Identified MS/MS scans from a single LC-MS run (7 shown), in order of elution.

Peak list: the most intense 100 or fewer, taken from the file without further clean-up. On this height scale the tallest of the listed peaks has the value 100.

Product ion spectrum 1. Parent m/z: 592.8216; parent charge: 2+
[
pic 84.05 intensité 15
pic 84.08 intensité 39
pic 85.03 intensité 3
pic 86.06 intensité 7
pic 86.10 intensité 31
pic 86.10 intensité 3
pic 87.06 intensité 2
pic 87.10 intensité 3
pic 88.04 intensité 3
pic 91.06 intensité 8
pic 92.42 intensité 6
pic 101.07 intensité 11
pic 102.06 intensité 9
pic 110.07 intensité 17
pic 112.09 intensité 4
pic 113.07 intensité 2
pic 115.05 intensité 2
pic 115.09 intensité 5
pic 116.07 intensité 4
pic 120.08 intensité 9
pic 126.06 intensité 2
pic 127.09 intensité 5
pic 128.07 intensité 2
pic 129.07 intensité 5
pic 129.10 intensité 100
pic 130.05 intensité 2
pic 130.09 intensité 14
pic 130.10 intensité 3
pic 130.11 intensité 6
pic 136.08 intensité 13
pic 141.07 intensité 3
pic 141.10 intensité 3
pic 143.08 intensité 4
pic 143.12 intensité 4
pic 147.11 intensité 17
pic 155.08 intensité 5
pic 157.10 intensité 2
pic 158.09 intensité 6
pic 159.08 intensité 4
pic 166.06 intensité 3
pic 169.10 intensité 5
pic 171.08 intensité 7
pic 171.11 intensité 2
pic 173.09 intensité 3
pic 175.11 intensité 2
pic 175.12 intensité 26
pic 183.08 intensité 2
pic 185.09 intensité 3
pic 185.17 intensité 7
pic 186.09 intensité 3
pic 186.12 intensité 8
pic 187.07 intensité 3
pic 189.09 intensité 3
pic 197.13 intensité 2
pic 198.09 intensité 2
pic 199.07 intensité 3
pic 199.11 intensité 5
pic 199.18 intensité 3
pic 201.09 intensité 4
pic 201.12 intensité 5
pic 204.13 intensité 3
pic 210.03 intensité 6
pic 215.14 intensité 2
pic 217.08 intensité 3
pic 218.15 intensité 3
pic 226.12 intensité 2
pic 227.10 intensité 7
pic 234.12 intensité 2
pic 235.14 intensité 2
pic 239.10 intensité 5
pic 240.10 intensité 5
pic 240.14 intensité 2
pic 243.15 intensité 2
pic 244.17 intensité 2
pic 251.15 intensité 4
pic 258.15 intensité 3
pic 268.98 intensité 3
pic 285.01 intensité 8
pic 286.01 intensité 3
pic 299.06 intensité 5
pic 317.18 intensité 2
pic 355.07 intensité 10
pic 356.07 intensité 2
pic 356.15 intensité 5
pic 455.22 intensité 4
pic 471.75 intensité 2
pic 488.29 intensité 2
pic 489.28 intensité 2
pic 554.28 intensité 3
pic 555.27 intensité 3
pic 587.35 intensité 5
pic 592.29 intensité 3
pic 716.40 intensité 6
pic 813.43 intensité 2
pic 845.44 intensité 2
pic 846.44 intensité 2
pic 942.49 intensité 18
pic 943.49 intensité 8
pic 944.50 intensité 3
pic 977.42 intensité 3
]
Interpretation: GGKPEEVVVDR, 90%
Cleavages seen: 7 of 10; Protein: Collagen alpha-1(XIV) chain (COL14A1, A0A286XTG1)
What each peak is: y1 = 175.12; y4 = 488.29; y5 = 587.35; y6 = 716.40; y7 = 845.44; y8 = 942.49; y8++ = 471.75; b2 = 115.05; b3 = 243.15; y1-NH3 = 158.09; b3-NH3 = 226.12; a2 = 87.06; imm E-H2O = 84.05; imm K-NH3 = 84.08; imm D = 88.04; imm E = 102.06; imm R-NH3 = 112.09; y8 M+1 = 943.49; y8 M+2 = 944.50

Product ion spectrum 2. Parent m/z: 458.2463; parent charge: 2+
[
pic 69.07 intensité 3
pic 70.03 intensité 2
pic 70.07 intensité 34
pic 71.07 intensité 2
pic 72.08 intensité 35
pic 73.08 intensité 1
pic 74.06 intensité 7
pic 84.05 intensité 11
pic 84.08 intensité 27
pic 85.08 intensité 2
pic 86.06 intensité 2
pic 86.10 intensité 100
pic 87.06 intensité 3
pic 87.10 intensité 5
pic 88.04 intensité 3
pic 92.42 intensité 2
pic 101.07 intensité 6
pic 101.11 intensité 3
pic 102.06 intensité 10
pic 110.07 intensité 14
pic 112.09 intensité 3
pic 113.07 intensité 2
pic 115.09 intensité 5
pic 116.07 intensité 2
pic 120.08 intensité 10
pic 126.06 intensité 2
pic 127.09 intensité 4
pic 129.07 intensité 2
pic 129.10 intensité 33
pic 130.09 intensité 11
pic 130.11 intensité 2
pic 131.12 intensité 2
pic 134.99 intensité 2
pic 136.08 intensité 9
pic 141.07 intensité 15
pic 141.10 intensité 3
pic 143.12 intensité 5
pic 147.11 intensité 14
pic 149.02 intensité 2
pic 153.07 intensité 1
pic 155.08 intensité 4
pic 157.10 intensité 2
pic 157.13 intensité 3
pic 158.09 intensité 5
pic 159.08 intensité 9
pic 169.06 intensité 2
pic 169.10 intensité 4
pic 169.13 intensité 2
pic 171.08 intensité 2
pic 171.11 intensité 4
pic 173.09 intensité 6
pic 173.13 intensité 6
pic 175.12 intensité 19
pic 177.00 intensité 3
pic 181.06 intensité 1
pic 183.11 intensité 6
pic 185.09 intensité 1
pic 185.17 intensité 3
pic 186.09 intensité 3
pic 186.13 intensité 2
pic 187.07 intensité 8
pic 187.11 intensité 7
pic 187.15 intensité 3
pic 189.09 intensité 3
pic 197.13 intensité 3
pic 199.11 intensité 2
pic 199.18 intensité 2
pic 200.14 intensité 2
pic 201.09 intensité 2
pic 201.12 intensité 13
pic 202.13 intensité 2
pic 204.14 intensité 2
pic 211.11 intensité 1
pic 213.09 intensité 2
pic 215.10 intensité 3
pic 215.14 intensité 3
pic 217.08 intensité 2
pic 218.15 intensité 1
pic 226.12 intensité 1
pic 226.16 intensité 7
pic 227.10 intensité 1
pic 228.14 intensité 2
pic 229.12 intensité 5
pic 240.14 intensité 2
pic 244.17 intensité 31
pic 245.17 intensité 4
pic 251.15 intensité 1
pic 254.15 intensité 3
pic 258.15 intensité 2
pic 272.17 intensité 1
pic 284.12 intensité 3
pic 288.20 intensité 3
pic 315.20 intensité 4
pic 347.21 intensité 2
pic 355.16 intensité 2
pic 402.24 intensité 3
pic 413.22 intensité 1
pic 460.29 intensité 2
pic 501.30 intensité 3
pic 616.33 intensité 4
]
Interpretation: ADLDVTGPK, 99%
Cleavages seen: 6 of 8; Protein: AHNAK nucleoprotein (Ahnak, A0ABK0LFP9)
What each peak is: y1 = 147.11; y2 = 244.17; y4 = 402.24; y5 = 501.30; y5++ = 251.15; y6 = 616.33; b2 = 187.07; y1-H2O = 129.10; y1-NH3 = 130.09; y2-H2O = 226.16; b2-H2O = 169.06; a2 = 159.08; internal GP-CO = 127.09; internal GP = 155.08; internal VT-CO = 173.13; internal VT-H2O = 183.11; internal DV-CO = 187.11; internal VT = 201.12; internal DV = 215.10; internal DL = 229.12; internal VTG-H2O = 240.14; internal VTG = 258.15; imm P = 70.07; imm V = 72.08; imm T = 74.06; imm K-NH3 = 84.08; imm L/I = 86.10; imm D = 88.04; imm K = 101.11; imm P M+1 = 71.07; imm V M+1 = 73.08; imm K-NH3 M+1 = 85.08; imm L/I M+1 = 87.10; y1-H2O M+1 = 130.11; internal VT M+1 = 202.13; y2 M+1 = 245.17

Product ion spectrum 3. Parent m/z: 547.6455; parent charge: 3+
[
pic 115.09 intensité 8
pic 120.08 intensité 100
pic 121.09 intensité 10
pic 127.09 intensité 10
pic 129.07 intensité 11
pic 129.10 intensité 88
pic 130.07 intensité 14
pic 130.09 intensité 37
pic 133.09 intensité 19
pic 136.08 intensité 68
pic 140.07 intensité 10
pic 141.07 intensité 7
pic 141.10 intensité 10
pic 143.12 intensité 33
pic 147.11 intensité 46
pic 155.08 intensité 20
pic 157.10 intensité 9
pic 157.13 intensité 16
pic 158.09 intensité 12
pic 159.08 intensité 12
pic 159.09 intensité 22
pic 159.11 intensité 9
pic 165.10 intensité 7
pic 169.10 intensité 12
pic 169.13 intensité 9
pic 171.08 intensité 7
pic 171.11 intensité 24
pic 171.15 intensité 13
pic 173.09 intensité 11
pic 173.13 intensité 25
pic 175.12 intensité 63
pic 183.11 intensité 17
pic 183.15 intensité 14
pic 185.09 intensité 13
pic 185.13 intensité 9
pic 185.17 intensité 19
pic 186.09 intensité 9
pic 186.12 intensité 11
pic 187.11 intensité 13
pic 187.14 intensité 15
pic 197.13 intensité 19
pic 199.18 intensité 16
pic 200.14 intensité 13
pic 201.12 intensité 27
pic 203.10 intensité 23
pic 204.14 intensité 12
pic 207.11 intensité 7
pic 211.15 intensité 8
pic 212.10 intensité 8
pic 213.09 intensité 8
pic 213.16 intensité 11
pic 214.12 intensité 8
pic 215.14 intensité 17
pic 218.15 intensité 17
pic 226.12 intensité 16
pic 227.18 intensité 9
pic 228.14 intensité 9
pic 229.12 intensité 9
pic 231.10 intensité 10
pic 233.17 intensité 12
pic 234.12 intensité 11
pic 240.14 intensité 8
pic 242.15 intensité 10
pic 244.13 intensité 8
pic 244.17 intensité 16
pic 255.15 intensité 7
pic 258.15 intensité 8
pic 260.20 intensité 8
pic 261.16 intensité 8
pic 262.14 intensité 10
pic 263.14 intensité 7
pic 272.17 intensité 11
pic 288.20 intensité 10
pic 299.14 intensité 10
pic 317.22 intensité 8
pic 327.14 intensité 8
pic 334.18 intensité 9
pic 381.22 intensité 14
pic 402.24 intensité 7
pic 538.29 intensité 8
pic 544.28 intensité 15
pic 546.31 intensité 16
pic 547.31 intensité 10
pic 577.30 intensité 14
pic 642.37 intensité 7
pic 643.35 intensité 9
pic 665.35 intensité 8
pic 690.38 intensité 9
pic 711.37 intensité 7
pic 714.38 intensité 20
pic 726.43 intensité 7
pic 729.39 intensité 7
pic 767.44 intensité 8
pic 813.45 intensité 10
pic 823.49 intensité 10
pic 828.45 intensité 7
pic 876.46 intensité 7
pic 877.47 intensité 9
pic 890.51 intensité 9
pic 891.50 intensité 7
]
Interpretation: GKGQGTLSVVAVYYAK, 99%
Cleavages seen: 10 of 15; Protein: Complement C3 (C3, P12387)
What each peak is: y1 = 147.11; y2 = 218.15; y3 = 381.22; y4 = 544.28; y5 = 643.35; y6 = 714.38; y7 = 813.45; b2 = 186.12; b7 = 642.37; b8 = 729.39; b9 = 828.45; y1-H2O = 129.10; y1-NH3 = 130.09; y2-H2O = 200.14; y2-NH3 = 201.12; b2-NH3 = 169.10; b3-NH3 = 226.12; b8-H2O = 711.37; internal AVY = 334.18; imm Y = 136.08

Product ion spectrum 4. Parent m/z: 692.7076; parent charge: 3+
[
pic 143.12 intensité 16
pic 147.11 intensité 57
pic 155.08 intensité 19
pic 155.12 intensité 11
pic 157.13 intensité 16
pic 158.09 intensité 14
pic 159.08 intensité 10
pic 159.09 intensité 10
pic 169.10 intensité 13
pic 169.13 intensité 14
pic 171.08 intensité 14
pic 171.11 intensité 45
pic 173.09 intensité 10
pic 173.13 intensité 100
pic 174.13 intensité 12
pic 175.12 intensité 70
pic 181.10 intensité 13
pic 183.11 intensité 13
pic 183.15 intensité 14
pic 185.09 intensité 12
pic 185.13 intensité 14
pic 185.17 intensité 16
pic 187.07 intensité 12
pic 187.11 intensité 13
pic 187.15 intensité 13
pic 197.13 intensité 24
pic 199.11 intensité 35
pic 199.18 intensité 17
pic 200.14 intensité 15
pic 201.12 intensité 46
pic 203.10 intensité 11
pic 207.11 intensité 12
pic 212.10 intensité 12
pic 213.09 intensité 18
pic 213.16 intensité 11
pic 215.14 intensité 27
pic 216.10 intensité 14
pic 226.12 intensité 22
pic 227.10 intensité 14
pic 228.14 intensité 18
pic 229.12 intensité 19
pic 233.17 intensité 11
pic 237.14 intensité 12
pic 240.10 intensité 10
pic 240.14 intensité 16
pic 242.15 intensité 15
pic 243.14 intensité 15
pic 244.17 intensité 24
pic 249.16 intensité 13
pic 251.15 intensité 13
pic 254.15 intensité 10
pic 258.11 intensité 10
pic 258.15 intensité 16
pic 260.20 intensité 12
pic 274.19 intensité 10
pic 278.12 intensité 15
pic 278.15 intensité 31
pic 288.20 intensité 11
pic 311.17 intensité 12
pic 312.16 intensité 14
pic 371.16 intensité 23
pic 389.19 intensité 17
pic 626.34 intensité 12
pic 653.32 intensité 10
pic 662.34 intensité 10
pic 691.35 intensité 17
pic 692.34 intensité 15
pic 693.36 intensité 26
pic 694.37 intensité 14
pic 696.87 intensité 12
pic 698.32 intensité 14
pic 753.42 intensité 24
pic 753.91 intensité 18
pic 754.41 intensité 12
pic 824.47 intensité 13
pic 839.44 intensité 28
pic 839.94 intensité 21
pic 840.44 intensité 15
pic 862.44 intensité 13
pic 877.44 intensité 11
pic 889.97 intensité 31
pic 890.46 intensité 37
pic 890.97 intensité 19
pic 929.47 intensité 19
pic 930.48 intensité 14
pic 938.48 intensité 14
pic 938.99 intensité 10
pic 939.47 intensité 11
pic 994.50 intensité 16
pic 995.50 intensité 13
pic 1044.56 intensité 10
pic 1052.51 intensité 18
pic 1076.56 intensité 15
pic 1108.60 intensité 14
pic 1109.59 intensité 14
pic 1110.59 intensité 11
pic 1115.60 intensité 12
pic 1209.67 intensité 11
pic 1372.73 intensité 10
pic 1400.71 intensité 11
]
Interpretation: TVPTGDLALRPGTVAGYEMK, 99%
Cleavages seen: 10 of 19; Protein: Periaxin (A0A286XX21)
What each peak is: y1 = 147.11; y2 = 278.15; y6 = 698.32; y10 = 1052.51; y13++ = 696.87; y14++ = 753.42; y16++ = 839.44; y17++ = 889.97; y18++ = 938.48; b2 = 201.12; b16++ = 753.91; y3-H2O = 389.19; y18-H2O++ = 929.47; b2-H2O = 183.11; a2 = 173.13; internal VAG = 228.14; internal GTV-H2O = 240.14; internal GTV = 258.15; internal PTGD = 371.16; a2 M+1 = 174.13; b16++ M+1 = 754.41; y16++ M+1 = 839.94; y16++ M+2 = 840.44; y17++ M+1 = 890.46; y17++ M+2 = 890.97

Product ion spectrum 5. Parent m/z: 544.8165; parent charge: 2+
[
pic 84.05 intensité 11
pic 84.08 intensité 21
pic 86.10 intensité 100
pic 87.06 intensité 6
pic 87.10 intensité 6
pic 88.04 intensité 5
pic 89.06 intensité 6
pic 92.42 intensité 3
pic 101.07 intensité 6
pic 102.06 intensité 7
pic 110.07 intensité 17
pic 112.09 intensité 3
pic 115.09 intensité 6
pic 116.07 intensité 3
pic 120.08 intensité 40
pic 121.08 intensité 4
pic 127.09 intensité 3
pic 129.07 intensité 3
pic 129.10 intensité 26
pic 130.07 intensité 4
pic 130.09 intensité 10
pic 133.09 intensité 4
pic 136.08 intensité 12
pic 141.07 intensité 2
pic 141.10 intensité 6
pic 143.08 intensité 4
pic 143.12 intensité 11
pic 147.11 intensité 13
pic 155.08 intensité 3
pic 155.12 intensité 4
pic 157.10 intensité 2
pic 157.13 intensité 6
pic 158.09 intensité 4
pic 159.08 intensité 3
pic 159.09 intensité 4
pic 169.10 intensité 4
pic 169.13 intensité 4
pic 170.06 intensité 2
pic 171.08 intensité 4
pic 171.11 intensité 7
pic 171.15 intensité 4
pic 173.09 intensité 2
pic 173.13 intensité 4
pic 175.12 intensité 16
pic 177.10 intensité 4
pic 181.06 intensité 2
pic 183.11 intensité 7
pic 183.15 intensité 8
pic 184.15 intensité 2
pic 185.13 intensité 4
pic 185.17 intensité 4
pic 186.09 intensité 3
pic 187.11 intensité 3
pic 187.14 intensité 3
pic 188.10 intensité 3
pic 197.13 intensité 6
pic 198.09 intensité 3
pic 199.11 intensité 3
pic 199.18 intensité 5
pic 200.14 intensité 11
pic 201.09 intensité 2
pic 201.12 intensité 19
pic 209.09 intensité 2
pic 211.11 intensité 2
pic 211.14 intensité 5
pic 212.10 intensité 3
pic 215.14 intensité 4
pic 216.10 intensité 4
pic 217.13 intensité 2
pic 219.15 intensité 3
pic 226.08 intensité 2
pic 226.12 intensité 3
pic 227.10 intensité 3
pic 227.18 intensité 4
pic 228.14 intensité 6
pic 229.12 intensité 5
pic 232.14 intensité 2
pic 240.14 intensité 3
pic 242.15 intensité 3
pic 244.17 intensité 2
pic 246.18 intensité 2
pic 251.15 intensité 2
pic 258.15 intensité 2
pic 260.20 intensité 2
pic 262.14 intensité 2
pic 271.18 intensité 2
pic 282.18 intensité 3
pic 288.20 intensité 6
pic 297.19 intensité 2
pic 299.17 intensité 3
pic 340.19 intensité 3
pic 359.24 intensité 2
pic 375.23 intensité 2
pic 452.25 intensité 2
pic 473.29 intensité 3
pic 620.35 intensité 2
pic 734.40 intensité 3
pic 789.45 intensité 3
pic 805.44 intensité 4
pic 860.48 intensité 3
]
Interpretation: LGLANFNAIR, 99%
Cleavages seen: 8 of 9; Protein: Collagen type VI alpha 3 chain (COL6A3, A0A286XZP1)
What each peak is: y1 = 175.12; y2 = 288.20; y3 = 359.24; y4 = 473.29; y5 = 620.35; y6 = 734.40; y7 = 805.44; b2 = 171.11; y1-NH3 = 158.09; y2-NH3 = 271.18; b5-NH3 = 452.25; a2 = 143.12; internal GLA = 242.15; internal LAN = 299.17; imm L/I = 86.10; imm N = 87.06; imm R-NH3 = 112.09; imm F = 120.08; imm L/I M+1 = 87.10; imm F M+1 = 121.08

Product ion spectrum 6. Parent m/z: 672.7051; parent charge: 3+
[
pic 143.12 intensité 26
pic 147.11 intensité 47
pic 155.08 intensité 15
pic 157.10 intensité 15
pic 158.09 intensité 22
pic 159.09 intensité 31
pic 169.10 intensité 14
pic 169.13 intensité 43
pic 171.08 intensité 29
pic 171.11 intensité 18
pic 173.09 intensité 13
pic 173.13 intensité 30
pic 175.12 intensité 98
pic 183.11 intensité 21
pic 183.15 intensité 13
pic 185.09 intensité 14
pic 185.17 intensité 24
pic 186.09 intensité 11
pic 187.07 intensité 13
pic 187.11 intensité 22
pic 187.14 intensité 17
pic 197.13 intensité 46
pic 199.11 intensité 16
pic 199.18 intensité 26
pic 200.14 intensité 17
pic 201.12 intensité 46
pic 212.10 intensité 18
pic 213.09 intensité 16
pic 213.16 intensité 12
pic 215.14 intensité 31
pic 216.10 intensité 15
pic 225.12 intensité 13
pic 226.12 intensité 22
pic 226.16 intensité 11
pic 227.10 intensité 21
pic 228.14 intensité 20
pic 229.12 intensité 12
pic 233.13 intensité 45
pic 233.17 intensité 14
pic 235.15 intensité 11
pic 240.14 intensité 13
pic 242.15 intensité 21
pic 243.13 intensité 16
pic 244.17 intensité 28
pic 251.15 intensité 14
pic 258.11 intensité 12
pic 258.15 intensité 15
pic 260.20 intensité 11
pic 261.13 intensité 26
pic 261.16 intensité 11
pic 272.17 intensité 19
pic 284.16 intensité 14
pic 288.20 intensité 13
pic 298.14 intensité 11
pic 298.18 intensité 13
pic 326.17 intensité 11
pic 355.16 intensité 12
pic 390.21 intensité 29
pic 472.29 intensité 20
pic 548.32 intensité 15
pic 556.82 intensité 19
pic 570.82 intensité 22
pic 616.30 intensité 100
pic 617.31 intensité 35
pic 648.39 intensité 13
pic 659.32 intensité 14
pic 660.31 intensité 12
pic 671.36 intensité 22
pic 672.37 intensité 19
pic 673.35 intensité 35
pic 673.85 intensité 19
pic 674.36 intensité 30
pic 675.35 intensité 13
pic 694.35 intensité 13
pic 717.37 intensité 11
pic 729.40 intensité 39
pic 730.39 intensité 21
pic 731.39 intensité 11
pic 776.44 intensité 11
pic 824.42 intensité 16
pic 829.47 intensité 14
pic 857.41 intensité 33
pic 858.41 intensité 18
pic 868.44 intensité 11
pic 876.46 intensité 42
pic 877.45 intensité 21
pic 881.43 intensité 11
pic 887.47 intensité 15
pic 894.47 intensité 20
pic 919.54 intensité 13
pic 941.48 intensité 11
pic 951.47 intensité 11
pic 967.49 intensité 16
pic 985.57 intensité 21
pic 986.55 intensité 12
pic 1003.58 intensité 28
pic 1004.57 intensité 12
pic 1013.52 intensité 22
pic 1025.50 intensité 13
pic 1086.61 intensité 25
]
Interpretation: VGLQHLQLNHFIPEAGSR, 99%
Cleavages seen: 9 of 17; Protein: Collagen type VI alpha 3 chain (COL6A3, A0A286XZP1)
What each peak is: y1 = 175.12; y4 = 390.21; y6 = 616.30; y7 = 729.40; y8 = 876.46; y9 = 1013.52; b2 = 157.10; b6 = 648.39; b7 = 776.44; b9 = 1003.58; b10++ = 570.82; y1-NH3 = 158.09; b9-H2O = 985.57; b9-NH3 = 986.55; internal AGS = 216.10; internal EAG = 258.11; internal PEA = 298.14; internal PEAG = 355.16; y6 M+1 = 617.31

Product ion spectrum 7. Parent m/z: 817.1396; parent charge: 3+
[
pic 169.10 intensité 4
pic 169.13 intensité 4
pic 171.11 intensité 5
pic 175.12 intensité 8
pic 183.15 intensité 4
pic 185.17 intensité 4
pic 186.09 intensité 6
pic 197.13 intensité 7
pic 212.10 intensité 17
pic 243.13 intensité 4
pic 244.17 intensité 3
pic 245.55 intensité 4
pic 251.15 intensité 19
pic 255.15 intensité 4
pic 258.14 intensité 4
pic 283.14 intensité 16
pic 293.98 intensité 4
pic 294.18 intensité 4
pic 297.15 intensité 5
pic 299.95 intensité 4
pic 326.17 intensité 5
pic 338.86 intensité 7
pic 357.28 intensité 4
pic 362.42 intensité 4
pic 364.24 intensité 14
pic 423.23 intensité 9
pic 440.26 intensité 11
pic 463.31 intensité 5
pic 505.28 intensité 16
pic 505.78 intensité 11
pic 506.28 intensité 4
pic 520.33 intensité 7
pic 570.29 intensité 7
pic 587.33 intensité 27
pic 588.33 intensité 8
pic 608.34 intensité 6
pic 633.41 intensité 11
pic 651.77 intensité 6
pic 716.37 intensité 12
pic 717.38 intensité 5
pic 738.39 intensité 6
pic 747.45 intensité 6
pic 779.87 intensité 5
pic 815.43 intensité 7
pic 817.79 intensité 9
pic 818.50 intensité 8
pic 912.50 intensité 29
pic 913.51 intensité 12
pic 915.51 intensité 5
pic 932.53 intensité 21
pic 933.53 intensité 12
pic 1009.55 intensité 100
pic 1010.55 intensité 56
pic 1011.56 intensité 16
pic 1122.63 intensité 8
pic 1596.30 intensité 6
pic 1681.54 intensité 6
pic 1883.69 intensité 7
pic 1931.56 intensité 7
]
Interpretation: LHLVGINANPNALLPPVEFPAPR, 99%
Cleavages seen: 14 of 22; Protein: Fatty acid synthase (FASN, H0UY83)
What each peak is: y1 = 175.12; y4 = 440.26; y5 = 587.33; y6 = 716.37; y8 = 912.50; y9 = 1009.55; y9++ = 505.28; y10 = 1122.63; b2 = 251.15; b3 = 364.24; b4 = 463.31; b5 = 520.33; b6 = 633.41; b7 = 747.45; b9 = 932.53; y2-NH3 = 255.15; y4-NH3 = 423.23; b9-NH3 = 915.51; internal PA = 169.10; internal PV-CO = 169.13; internal GI = 171.11; internal NA = 186.09; internal PV = 197.13; internal NP = 212.10; internal ANP = 283.14; internal PPV = 294.18; internal PVE = 326.17; internal PPVEF = 570.29; y9++ M+1 = 505.78; y9++ M+2 = 506.28; y5 M+1 = 588.33; y6 M+1 = 717.38; y8 M+1 = 913.51; b9 M+1 = 933.53; y9 M+1 = 1010.55; y9 M+2 = 1011.56

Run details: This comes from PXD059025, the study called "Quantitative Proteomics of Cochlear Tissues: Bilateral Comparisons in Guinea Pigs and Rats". Species listed for the study: Rattus norvegicus and Cavia porcellus. Whole cochlea protein extraction, SDS-PAGE separation (about 90 µg protein), in-gel trypsin digestion of gel slices; nanoLC (UltiMate 3000) on Q Exactive Orbitrap, data-dependent top-10 MS/MS, label-free. Enzyme: trypsin. Spectra were acquired by HCD fragmentation; the instrument was Q Exactive.